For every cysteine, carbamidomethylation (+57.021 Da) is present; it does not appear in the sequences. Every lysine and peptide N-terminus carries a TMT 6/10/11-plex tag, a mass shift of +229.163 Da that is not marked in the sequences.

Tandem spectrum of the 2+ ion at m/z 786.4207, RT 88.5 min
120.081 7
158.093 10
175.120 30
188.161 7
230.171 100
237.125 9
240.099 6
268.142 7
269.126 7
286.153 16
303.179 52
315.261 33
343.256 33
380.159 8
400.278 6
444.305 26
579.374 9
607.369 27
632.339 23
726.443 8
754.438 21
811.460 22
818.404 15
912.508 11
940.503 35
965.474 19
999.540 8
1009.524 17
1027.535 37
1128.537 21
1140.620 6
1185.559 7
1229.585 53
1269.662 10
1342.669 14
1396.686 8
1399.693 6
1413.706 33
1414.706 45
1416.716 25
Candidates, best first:
1. ITYFGESIEQR (almost certain, 99%)
Modifications: only the fixed ones
Formula: C68[13C]4H111N16[15N]O22
Theoretical neutral mass: 1570.8194 Da
Intensity explained: 77%
Bonds covered: 10 of 10
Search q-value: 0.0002
Source protein: CoA-substrate-specific enzyme activase (Dhaf_2933, B8FYN3)
Position in protein: 110-120
Neutral mass: 1570.827 Da
Marked peaks: 175.12 -> y1+; 303.18 -> y2+; 632.34 -> y5+; 818.40 -> y7+; 965.47 -> y8+; 1128.54 -> y9+; 1229.59 -> y10+; 343.26 -> b1+; 444.31 -> b2+; 607.37 -> b3+; 754.44 -> b4+; 811.46 -> b5+; 940.50 -> b6+; 1027.54 -> b7+; 1140.62 -> b8+; 1269.66 -> b9+; 158.09 -> y1-NH3+; 286.15 -> y2-NH3+; 1009.52 -> b7-H2O+; 315.26 -> a1+; 579.37 -> a3+; 726.44 -> a4+; 912.51 -> a6+; 999.54 -> a7+; 120.08 -> imm(F); 230.17 -> whole tag

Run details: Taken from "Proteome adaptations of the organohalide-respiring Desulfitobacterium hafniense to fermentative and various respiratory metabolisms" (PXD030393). Biological source: Desulfitobacterium hafniense DCB-2. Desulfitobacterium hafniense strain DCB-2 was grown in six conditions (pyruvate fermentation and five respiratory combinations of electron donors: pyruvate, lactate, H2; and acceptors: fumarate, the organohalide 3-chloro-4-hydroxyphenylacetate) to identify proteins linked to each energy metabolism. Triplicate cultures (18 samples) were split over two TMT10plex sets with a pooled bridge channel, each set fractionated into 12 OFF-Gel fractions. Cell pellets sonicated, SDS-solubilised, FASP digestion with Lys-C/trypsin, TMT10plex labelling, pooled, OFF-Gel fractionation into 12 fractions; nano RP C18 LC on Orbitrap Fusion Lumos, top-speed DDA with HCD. The sample: strain: DCB-2; material: cells; extract: OFF-Gel peptide fraction; fraction: 02. Digestion enzyme: trypsin. Fragmentation by HCD; spectra measured on Orbitrap Fusion Lumos.